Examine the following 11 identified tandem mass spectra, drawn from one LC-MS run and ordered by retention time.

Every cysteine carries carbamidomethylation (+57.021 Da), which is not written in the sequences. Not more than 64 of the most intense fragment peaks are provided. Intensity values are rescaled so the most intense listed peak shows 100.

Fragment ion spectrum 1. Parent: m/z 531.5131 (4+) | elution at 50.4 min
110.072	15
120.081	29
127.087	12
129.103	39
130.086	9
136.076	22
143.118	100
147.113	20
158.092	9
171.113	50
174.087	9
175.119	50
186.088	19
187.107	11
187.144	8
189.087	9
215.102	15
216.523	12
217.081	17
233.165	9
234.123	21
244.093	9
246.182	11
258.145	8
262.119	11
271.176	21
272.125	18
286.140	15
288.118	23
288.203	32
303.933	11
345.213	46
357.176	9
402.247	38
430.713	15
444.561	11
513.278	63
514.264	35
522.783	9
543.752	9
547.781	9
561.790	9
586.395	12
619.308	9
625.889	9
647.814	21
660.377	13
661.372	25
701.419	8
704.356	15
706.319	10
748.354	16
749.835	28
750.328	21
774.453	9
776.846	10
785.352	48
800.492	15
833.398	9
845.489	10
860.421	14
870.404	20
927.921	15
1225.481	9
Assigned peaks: 143.118 is a2, 171.113 is b2, 785.352 is y15^2+, 345.213 is y3, 129.103 is y1-H2O, 749.835 is y14^2+, 147.113 is y1, 870.404 is y17^2+, 110.072 is immonium H, 776.846 is y15-NH3^2+, 130.086 is y1-NH3
Match: AVVNGLASGNHGPDKDMDPTK (0.90)
Monoisotopic mass: 2122.0113 Da
Bond coverage: 6 of 20
Measured neutral mass: 2122.023 Da

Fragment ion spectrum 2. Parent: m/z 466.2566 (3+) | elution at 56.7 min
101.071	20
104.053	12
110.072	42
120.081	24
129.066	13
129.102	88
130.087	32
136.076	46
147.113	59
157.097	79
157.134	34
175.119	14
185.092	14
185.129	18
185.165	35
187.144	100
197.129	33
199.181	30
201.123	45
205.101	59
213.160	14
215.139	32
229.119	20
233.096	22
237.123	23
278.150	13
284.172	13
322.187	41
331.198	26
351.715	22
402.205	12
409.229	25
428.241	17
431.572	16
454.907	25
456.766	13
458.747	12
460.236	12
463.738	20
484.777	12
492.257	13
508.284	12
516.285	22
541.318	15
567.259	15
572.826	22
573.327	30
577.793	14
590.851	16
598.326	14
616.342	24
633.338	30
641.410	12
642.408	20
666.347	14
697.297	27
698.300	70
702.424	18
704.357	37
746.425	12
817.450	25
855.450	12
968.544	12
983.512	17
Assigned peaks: 129.102 is y1-H2O, 147.113 is y1, 136.076 is immonium Y, 110.072 is immonium H, 130.087 is y1-NH3, 633.338 is y12-NH3^2+, 428.241 is y12^3+, 666.347 is y6, 458.747 is y8^2+, 508.284 is y9^2+, 402.205 is y7^2+
Match: NPAVVLHGYEAVK (0.90)
Monoisotopic mass: 1395.7510 Da
Bond coverage: 6 of 12
Measured neutral mass: 1395.748 Da

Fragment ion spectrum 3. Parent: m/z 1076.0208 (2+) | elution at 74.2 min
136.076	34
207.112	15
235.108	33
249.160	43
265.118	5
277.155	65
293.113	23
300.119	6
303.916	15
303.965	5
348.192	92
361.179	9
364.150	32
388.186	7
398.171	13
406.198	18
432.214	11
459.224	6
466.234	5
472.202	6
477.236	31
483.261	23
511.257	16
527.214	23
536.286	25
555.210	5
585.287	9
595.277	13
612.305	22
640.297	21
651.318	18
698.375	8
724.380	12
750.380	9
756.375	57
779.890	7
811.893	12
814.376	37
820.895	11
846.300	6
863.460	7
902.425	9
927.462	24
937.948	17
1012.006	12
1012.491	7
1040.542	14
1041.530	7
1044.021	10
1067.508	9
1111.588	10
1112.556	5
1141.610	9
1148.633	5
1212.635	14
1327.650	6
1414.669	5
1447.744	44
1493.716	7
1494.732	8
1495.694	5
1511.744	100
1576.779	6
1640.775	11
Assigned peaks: 1511.744 is y13, 348.192 is b3, 277.155 is b2, 756.375 is y13^2+, 1447.744 is y13-CH4SO, 249.160 is a2, 814.376 is y6, 136.076 is immonium Y, 235.108 is internal-YA, 364.150 is internal-AYE, 536.286 is y4, 927.462 is y7, 527.214 is internal-YAYE, 293.113 is internal-YE, 483.261 is a4, 612.305 is a5, 640.297 is b5, 651.318 is y5, 937.948 is y16^2+, 511.257 is b4, 207.112 is internal-YA-CO, 1040.542 is y8, 1212.635 is y10, 398.171 is internal-YAY, 811.893 is y14-H2O^2+, 724.380 is y13-CH4SO^2+, 1640.775 is y14, 820.895 is y14^2+, 1044.021 is p-CH4SO^2+, 1111.588 is y9, 750.380 is y6-CH4SO, 585.287 is internal-PSDTAL, 1067.508 is p-NH3^2+, 902.425 is y15^2+, 1494.732 is y13-NH3, 1493.716 is y13-H2O, 863.460 is y7-CH4SO, 1576.779 is y14-CH4SO, 300.119 is internal-PSD, 1327.650 is y11, 472.202 is internal-PSDTA, 1414.669 is y12, 1148.633 is y10-CH4SO, 265.118 is internal-YE-CO
Match: LYAYEPSDTALLYDNM[Oxidation]KK (0.99)
Monoisotopic mass: 2150.0242 Da
Bond coverage: 13 of 17
Measured neutral mass: 2150.027 Da

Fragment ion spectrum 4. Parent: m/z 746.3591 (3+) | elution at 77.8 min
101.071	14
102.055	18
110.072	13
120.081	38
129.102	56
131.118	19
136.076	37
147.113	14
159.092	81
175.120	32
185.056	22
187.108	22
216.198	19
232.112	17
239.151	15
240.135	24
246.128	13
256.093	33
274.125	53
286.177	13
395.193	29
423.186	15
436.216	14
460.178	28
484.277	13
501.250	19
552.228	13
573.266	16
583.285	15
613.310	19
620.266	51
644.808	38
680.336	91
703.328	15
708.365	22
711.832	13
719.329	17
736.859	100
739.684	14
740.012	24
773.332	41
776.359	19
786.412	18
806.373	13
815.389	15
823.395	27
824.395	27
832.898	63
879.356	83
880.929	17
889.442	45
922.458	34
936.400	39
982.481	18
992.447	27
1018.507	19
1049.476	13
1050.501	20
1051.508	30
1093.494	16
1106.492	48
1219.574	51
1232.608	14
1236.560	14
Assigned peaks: 680.336 is y6, 159.092 is immonium W, 832.898 is y14^2+, 889.442 is y15^2+, 120.081 is immonium F, 256.093 is b3-H2O, 175.120 is y1, 460.178 is b4, 824.395 is y14-NH3^2+, 185.056 is b2-H2O, 776.359 is y13^2+, 102.055 is immonium E, 982.481 is y16^2+, 880.929 is y15-NH3^2+, 573.266 is b5, 815.389 is b7, 583.285 is y5, 703.328 is y12-NH3^2+, 101.071 is immonium Q, 436.216 is y4, 484.277 is internal-ILEQ, 711.832 is y12^2+
Match: DSAWILEQEDKNQPFSSSR (0.90)
Monoisotopic mass: 2236.0396 Da
Bond coverage: 9 of 18
Measured neutral mass: 2236.055 Da
Probable co-eluting peptide: LCLNICVGESGDR (2+), giving 274.125 is b2, 501.250 is b4, 620.266 is y6, 719.329 is y7, 992.447 is y9, 1106.492 is y10, 1219.574 is y11

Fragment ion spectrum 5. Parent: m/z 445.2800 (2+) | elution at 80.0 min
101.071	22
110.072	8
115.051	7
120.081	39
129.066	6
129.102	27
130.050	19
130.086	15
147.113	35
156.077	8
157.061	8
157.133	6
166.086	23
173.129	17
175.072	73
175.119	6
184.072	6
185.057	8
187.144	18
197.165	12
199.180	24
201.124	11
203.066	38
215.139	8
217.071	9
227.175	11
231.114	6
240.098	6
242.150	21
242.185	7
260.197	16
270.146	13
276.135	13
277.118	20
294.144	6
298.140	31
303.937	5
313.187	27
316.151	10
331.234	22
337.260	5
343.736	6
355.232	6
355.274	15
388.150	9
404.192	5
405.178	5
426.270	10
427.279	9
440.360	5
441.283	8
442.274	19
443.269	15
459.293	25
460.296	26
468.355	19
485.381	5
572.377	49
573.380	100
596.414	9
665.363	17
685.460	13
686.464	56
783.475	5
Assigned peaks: 120.081 is immonium F, 166.086 is y1, 101.071 is immonium Q, 277.118 is y2-NH3, 468.355 is b4, 355.274 is b3, 276.135 is y2-H2O, 596.414 is b5, 242.185 is b2, 294.144 is y2, 337.260 is b3-H2O, 404.192 is y3-H2O, 405.178 is y3-NH3, 440.360 is a4
Match: KLILQQF (0.90)
Monoisotopic mass: 888.5433 Da
Bond coverage: 5 of 6
Measured neutral mass: 888.545 Da
Probable co-eluting peptide: DSLLQALK (2+), giving 147.113 is y1, 203.066 is b2, 260.197 is y2, 316.151 is b3, 331.234 is y3, 459.293 is y4, 572.377 is y5, 685.460 is y6

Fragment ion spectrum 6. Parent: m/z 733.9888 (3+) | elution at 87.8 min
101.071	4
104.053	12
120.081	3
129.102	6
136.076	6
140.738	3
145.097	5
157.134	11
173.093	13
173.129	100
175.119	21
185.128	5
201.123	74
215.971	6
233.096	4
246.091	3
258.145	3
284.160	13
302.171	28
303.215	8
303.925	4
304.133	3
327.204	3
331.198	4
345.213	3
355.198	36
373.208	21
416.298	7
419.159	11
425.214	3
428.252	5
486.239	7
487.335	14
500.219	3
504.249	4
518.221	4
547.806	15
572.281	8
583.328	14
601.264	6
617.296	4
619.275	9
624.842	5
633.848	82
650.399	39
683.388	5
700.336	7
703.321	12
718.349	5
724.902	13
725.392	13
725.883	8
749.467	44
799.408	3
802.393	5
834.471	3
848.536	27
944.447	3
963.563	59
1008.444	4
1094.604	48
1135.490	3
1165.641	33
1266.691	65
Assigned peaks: 175.119 is y1, 703.321 is y5, 104.053 is immonium M, 572.281 is y4, 136.076 is immonium Y, 802.393 is y6, 233.096 is a2, 120.081 is immonium F, 1135.490 is y9, 425.214 is y3
Match: EMTDPSHAPVSDMVMFSYR (0.90)
Monoisotopic mass: 2198.9435 Da
Bond coverage: 6 of 18
Measured neutral mass: 2198.945 Da
Probable co-eluting peptide: TVTAMDVVYALKR (2+), giving 201.123 is b2, 302.171 is b3, 303.215 is y2, 373.208 is b4, 416.298 is y3, 487.335 is y4, 504.249 is b5, 619.275 is b6, 650.399 is y5, 718.349 is b7, 749.467 is y6, 848.536 is y7, 963.563 is y8, 1094.604 is y9, 1165.641 is y10, 1266.691 is y11

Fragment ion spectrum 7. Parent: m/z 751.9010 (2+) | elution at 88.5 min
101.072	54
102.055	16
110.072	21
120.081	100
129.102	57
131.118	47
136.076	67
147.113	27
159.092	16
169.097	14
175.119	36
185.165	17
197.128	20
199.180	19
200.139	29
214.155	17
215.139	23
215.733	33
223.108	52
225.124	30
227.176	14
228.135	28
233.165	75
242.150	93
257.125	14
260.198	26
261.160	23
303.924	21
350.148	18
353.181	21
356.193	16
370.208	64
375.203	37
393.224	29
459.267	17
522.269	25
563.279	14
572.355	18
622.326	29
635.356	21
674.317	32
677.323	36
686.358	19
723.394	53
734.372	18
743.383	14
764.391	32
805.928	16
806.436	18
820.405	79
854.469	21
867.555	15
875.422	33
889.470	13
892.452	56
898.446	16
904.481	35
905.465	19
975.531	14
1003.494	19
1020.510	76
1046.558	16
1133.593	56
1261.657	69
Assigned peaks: 120.081 is immonium F, 242.150 is b2, 1020.510 is y8, 1261.657 is y10, 370.208 is b3, 1133.593 is y9, 892.452 is y7, 101.072 is immonium Q, 175.119 is y1, 875.422 is y7-NH3, 764.391 is y6, 225.124 is b2-NH3, 622.326 is y10-H2O^2+, 393.224 is y3, 522.269 is y4, 635.356 is y5, 353.181 is b3-NH3, 686.358 is y11-H2O^2+, 1003.494 is y8-NH3, 214.155 is a2, 102.055 is immonium E, 257.125 is internal-QQ, 743.383 is p-NH3^2+
Match: LQQLQQELEAFR (0.99)
Monoisotopic mass: 1501.7889 Da
Bond coverage: 9 of 11
Measured neutral mass: 1501.787 Da

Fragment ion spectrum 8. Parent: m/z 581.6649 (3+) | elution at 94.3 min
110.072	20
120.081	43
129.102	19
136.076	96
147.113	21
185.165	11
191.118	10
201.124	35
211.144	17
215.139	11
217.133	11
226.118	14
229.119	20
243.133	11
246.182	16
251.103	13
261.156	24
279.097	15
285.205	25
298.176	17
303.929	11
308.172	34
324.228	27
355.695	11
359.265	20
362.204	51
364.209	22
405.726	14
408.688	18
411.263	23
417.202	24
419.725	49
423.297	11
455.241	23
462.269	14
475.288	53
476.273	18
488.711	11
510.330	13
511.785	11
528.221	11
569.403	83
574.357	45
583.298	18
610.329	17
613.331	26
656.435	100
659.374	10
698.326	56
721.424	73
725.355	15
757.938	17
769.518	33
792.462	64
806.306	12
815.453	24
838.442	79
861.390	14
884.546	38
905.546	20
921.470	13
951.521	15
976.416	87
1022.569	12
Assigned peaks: 838.442 is b7, 721.424 is y7, 792.462 is y8, 475.288 is y5, 362.204 is y4, 419.725 is b7^2+, 574.357 is y6, 120.081 is immonium F, 201.124 is a2, 613.331 is b5, 261.156 is y3, 815.453 is y15^2+, 147.113 is y1, 905.546 is y9, 229.119 is b2, 129.102 is y1-H2O, 757.938 is y14^2+, 951.521 is b8, 1022.569 is b9, 355.695 is b6^2+, 511.785 is b9^2+
Match: LDERVPQIAFVITGGK (0.99)
Monoisotopic mass: 1741.9727 Da
Bond coverage: 12 of 15
Measured neutral mass: 1741.973 Da
Probable co-eluting peptide: GIHFQDYDISPLLVK (3+), giving 246.182 is y2, 308.172 is b3, 359.265 is y3, 455.241 is b4, 569.403 is y5, 583.298 is b5, 656.435 is y6, 698.326 is b6, 769.518 is y7, 861.390 is b7, 884.546 is y8, 976.416 is b8

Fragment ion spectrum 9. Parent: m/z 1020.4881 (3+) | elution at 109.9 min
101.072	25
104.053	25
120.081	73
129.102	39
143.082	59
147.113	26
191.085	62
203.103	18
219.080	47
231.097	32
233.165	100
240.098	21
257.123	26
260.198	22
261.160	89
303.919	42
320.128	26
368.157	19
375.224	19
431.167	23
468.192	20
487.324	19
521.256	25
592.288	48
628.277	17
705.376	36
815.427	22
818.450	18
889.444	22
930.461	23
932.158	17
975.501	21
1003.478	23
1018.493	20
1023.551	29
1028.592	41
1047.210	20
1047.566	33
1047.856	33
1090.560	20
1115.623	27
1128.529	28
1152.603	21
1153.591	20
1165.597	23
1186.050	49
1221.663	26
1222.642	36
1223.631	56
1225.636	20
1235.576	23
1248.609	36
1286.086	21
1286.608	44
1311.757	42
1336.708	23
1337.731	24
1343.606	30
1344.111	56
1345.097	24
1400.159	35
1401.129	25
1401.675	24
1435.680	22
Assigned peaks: 233.165 is a2, 261.160 is b2, 120.081 is immonium F, 1344.111 is y22^2+ 13C, 1186.050 is y19^2+, 129.102 is y1-H2O, 1400.159 is y23^2+, 1343.606 is y22^2+, 1128.529 is y18^2+, 147.113 is y1, 1235.576 is y20^2+, 1286.086 is y21^2+, 487.324 is y5
Match: FLLDTVDFCDTWERLEECKDAGLVK (0.90)
Monoisotopic mass: 3058.4416 Da
Bond coverage: 8 of 24
Measured neutral mass: 3058.442 Da

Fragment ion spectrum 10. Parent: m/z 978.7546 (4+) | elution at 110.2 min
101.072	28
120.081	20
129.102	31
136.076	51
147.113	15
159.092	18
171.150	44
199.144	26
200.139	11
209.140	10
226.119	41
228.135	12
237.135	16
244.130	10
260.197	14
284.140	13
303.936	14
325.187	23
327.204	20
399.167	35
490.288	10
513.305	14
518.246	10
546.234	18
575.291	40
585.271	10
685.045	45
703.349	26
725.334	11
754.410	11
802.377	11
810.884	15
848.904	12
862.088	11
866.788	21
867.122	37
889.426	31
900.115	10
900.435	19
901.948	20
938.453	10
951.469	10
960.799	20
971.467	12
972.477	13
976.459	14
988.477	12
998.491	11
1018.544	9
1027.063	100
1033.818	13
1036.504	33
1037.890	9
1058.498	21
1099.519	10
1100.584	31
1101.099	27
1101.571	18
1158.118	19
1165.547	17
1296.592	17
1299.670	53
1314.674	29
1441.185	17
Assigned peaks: 1027.063 is y18^2+, 1299.670 is y22^2+, 685.045 is y18^3+, 171.150 is a2, 867.122 is y22^3+ 13C, 399.167 is internal-PWD, 129.102 is y1-H2O, 1314.674 is b12, 101.072 is immonium Q, 199.144 is b2, 866.788 is y22^3+, 327.204 is b3, 120.081 is immonium F, 1158.118 is y20^2+, 159.092 is immonium W, 546.234 is internal-PWDF, 237.135 is y4-NH3^2+, 147.113 is y1, 260.197 is y2, 972.477 is b9, 802.377 is b7, 490.288 is y4, 1018.544 is y26^3+
Match: VVQCSDLGLDKVPWDFPPDTTLLDLQNNKITEIK (0.90)
Monoisotopic mass: 3911.0027 Da
Bond coverage: 11 of 33
Measured neutral mass: 3910.989 Da

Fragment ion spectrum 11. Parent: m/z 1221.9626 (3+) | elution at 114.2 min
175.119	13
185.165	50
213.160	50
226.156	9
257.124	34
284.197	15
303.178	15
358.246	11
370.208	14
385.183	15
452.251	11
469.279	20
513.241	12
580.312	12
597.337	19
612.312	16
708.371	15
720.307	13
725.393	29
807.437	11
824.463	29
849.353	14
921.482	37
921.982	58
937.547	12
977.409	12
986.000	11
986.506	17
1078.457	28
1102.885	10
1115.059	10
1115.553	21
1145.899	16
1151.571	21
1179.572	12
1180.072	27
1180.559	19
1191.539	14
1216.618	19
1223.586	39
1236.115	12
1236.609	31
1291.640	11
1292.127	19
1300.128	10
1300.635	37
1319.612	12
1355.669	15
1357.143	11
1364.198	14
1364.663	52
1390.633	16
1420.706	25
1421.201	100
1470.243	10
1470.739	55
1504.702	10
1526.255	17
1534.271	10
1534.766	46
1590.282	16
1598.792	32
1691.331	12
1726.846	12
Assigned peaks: 921.982 is y15^2+ 13C, 185.165 is a2, 213.160 is b2, 921.482 is y15^2+, 257.124 is internal-QQ, 1598.792 is y13-H2O, 1236.609 is y20^2+ 13C, 725.393 is b7, 824.463 is b8, 1078.457 is y8, 1180.072 is y19^2+ 13C, 1420.706 is y23^2+, 469.279 is b5, 597.337 is b6, 986.506 is y16^2+ 13C, 1390.633 is y11, 284.197 is b3, 385.183 is internal-QQQ, 303.178 is y2, 708.371 is b7-NH3, 849.353 is y6, 370.208 is internal-LQQ, 1191.539 is y9, 720.307 is y5, 175.119 is y1, 977.409 is y7, 1319.612 is y10, 1236.115 is y20^2+, 937.547 is b9, 580.312 is b6-NH3, 1179.572 is y19^2+, 986.000 is y16^2+, 452.251 is b5-NH3, 807.437 is b8-NH3, 1470.243 is y24^2+, 1300.128 is y21^2+, 1534.271 is y25^2+, 226.156 is internal-PK
Match: LVAGQQQVLQQLEEEEPKLLAQLTQECQEQR (0.99)
Monoisotopic mass: 3662.8574 Da
Bond coverage: 21 of 30
Measured neutral mass: 3662.866 Da

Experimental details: Sample from Mus musculus. Conditions of this sample: genotype: wild type; health: healthy. The proteins had been digested by trypsin. Instrument = Q Exactive HF-X; fragmentation = HCD.